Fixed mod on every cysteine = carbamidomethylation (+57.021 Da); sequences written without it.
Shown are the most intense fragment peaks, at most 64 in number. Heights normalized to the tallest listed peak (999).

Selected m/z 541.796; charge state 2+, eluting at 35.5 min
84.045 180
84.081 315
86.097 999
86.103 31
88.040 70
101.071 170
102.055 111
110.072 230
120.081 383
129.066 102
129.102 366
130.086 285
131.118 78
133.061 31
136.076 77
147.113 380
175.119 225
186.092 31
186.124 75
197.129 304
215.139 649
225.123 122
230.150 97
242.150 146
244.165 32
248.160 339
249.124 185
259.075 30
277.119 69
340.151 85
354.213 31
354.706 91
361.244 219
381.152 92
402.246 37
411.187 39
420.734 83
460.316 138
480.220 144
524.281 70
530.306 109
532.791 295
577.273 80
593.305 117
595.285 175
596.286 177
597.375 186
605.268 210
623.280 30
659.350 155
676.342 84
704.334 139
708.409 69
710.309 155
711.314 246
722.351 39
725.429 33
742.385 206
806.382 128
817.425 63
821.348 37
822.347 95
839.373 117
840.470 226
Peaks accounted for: 147.11 (y1 +K), 248.16 (y2 +T), 361.24 (y3 +L), 460.32 (y4 +V), 597.38 (y5 +H), 725.43 (y6 +Q), 840.47 (y7 +D), 420.73 (y7(2+)), 623.28 (b5), 722.35 (b6 +V), 129.10 (y1-H2O), 130.09 (y1-NH3), 230.15 (y2-H2O), 708.41 (y6-NH3), 354.21 (y6-H2O(2+)), 354.71 (y6-NH3(2+)), 225.12 (b2-H2O), 340.15 (b3-H2O), 605.27 (b5-H2O), 704.33 (b6-H2O), 817.43 (b7-H2O), 102.06 (a1), 215.14 (a2), 595.29 (a5), 532.79 (precursor-H2O(2+)), 381.15 (int(DQH)), 480.22 (int(DQHV)), 84.05 (imm(E-H2O)), 84.08 (imm(K-NH3)), 86.10 (imm(L/I)), 88.04 (imm(D)), 101.07 (imm(Q)), 110.07 (imm(H))
Best hit: EIDQHVLTK 0.99
Formula: C47H79N13O16; Explained intensity: 65%; Cleavages seen: 7 of 8; Protein match: Small ribosomal subunit protein eS19B (RpS19b, Q7KS38); Measured neutral mass: 1081.577 Da; Stretches of unproven order: E1-I2
Likely also present: FEM(ox)EQNLR (2+), giving 175.12 (y1), 277.12 (b2), 402.25 (y3), 530.31 (y4), 659.35 (y5), 806.38 (y6)

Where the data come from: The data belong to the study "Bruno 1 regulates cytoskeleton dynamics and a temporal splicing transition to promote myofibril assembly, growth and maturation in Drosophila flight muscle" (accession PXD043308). Taxon: Drosophila melanogaster. Sample conditions: material: flight muscle. The proteins were cleaved with trypsin. Instrument and fragmentation method: Q Exactive HF, HCD.